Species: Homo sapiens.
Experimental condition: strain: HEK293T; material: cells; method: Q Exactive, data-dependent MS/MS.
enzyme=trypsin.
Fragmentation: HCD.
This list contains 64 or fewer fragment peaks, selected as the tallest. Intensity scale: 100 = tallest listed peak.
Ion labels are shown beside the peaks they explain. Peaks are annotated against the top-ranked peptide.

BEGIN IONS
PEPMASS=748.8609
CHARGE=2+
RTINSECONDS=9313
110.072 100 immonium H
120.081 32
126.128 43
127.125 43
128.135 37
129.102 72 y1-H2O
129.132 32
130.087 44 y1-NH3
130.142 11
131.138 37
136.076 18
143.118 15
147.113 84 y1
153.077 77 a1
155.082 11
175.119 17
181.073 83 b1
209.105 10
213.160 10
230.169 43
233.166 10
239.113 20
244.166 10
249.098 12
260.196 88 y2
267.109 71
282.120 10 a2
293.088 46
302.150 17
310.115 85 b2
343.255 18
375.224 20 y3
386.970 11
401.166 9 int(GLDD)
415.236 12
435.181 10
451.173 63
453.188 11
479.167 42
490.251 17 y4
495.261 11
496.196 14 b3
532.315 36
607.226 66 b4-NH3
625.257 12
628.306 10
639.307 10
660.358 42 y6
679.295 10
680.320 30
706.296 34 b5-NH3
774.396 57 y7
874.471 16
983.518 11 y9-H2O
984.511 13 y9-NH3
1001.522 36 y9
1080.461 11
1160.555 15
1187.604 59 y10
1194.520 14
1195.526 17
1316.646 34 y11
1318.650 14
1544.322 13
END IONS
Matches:
  [Carbamyl]-HEWQVNGLDDIK [0.99]
PTMs: carbamylation on the N-terminus
Error: +1.1 ppm
Explained intensity: 53%
Bond coverage: 9 of 11
Protein: Cofilin-2 (CFL2, Q9Y281)
Order not fixed by the main ion series: Q4-V5, G7-L8